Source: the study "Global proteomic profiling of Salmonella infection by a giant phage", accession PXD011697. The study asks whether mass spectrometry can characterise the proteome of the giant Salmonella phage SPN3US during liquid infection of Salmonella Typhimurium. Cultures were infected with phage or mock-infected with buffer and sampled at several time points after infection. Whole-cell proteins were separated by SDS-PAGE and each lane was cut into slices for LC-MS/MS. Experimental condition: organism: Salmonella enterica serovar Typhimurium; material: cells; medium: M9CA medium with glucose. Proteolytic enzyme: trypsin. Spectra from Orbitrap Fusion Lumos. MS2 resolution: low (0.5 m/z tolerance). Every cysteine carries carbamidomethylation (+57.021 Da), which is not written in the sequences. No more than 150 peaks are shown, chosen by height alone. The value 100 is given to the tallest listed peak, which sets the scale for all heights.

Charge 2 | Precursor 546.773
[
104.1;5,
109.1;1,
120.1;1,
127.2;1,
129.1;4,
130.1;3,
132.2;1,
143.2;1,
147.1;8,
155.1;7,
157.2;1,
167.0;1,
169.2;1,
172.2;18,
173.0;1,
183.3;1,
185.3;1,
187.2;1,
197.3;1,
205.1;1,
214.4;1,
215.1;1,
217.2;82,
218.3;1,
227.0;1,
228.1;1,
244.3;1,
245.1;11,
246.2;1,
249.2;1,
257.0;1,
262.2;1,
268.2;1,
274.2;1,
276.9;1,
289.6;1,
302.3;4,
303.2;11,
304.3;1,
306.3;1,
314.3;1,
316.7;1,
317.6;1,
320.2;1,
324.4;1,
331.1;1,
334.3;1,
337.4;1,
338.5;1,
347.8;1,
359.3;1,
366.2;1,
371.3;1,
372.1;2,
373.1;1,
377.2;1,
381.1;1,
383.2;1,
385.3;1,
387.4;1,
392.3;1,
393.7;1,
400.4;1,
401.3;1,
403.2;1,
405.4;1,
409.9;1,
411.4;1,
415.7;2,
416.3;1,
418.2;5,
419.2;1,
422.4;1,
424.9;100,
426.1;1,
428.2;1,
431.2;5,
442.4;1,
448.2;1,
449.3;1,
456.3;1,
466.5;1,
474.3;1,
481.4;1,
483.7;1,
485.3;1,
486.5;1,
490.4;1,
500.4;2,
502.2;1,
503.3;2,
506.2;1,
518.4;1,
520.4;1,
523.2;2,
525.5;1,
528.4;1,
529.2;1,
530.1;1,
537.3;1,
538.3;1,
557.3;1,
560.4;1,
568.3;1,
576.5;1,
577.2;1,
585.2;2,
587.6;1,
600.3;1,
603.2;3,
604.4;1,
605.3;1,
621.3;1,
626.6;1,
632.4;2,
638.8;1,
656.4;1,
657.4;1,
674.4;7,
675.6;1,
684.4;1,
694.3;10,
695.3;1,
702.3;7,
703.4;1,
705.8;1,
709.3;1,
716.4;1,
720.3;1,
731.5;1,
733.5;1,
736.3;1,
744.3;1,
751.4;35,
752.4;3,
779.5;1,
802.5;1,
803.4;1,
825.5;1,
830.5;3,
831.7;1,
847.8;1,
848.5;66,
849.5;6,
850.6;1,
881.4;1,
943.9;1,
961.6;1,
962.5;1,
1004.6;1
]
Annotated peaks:
y1 +K: 147.1
y3 +GV: 303.2
y4 +D: 418.2
y6 +FE: 694.3
y7 +G: 751.4
y8 +P: 848.5
y8^2+: 424.9
b2 +MI: 245.1
y1-18: 129.1
y8-18: 830.5
y8-18^2+: 415.7
a2: 217.2
y4 13C: 419.2
y6 13C: 695.3
y7 13C: 752.4
y8-18 13C: 831.7
y8 13C: 849.5
First choice: MIPGFEDGVK
Probability: 0.99
Alternatives: n/a
Formula: C49H77N11O15S | Explained intensity: 73% | Bonds covered: 6 of 9 | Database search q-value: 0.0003 | Observed mass: 1091.531 Da | Order taken from the database: M1-I2, F5-E6, G8-V9